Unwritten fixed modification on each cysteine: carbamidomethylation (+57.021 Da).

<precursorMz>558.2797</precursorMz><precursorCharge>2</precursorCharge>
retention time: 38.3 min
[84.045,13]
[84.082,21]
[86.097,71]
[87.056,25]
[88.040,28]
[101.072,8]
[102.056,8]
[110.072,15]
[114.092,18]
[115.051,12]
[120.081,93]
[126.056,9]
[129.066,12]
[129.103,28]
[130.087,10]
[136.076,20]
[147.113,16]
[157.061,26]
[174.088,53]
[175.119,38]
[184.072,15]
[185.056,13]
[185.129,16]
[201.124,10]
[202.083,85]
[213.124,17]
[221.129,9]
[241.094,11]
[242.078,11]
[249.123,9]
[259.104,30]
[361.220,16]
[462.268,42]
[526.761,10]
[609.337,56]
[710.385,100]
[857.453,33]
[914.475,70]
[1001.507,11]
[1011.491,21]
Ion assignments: 175.119 is y1 | 361.220 is y3 | 462.268 is y4 | 609.337 is y5 | 710.385 is y6 | 857.453 is y7 | 914.475 is y8 | 1001.507 is y9 | 202.083 is b2 | 259.104 is b3 | 184.072 is b2-H2O | 185.056 is b2-NH3 | 241.094 is b3-H2O | 242.078 is b3-NH3 | 87.056 is a1 | 174.088 is a2 | 221.129 is int FT-CO | 249.123 is int FT | 120.081 is imm(F)
What it could be:
1. NSGFTFTSVR 99%
Modified residues: none; Monoisotopic mass: 1114.5407 Da; Bonds covered: 8 of 9; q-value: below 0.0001; Observed mass: 1114.545 Da; Residues whose order the peaks leave open: S8-V9

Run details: The sample was sourced from Fusarium graminearum. The study characterises heat shock-induced stress granule-like structures in the wheat pathogen Fusarium graminearum, using purification followed by RNA-seq and proteomics. Proteins in the stress granule-enriched fraction were compared with whole-cell lysate under heat shock to find putative stress granule components, such as the mRNA export factor FgYra1. The enzyme used for digestion was trypsin. Spectra from Q Exactive.